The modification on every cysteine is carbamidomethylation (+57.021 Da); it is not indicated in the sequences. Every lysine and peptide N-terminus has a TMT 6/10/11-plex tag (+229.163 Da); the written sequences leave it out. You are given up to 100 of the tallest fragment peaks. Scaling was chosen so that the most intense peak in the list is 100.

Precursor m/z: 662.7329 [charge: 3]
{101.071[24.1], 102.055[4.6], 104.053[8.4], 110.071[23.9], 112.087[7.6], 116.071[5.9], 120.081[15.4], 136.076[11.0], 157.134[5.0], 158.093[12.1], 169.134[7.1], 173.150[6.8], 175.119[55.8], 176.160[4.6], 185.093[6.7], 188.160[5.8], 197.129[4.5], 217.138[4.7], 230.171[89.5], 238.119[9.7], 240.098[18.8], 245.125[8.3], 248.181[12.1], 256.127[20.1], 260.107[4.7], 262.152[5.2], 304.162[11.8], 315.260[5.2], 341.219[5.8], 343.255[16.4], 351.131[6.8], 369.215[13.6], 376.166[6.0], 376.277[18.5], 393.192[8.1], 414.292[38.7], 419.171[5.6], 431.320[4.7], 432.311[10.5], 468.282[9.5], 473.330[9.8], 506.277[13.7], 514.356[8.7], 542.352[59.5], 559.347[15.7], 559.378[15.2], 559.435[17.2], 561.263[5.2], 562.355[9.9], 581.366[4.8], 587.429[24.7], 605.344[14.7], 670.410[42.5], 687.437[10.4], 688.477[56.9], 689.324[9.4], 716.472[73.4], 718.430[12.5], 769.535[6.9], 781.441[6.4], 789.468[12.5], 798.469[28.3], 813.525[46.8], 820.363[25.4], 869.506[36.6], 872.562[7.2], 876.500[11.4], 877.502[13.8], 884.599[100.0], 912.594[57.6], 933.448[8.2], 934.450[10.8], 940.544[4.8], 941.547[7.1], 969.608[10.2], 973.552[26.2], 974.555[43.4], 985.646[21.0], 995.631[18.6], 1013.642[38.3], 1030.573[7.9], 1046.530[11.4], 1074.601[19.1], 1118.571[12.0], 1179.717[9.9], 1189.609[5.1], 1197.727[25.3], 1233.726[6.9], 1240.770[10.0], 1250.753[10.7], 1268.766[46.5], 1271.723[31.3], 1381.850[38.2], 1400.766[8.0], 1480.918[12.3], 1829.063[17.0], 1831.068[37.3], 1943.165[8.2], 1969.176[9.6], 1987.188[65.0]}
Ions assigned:
175.119  y1
262.152  y2
393.192  y3
506.277  y4
605.344  y5
718.430  y6
789.468  y7
876.500  y8
973.552  y9
1074.601  y10
587.429  b1
716.472  b2
813.525  b3
912.594  b4
1013.642  b5
1197.727  b7
1268.766  b8
1381.850  b9
1480.918  b10
158.093  y1-NH3
245.125  y2-NH3
376.166  y3-NH3
995.631  b5-H2O
1179.717  b7-H2O
1250.753  b8-H2O
559.435  a1
688.477  a2
884.599  a4
985.646  a5
1240.770  a8
369.215  internal-PSAL
468.282  internal-PSALV
581.366  internal-PSALVL
102.055  imm E
104.053  imm M
112.087  imm R-NH3
230.171  tag ion
Peptide matches: {"KEPVTPSALVLMSR": "99%"}
Mods: only the fixed ones; Formula: C83[13C]8H158N20[15N]2O24S; Error: +1.0 ppm; Cleavages seen: 13 of 13; Organism: Homo sapiens; Measured neutral mass: 1985.177 Da; Stretches of unproven order: none

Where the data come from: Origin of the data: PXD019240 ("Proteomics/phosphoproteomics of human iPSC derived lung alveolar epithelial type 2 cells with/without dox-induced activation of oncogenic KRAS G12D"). The sample material stems from Homo sapiens. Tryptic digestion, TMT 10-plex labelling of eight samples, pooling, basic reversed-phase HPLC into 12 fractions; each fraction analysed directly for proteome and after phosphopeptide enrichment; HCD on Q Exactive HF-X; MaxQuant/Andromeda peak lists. Sample details: strain: iPSC line with NKX2-1 GFP and SFTPC tdTomato reporters; material: iPSC-derived alveolar epithelial type 2 cells; genotype: doxycycline-inducible KRAS G12D in AAVS1; extract: whole proteome; tmt mix: doxycycline vs vehicle. Digested with trypsin. Analysis was carried out on Q Exactive HF-X. The software merged each recognised isotope cluster into one peak at charge 1.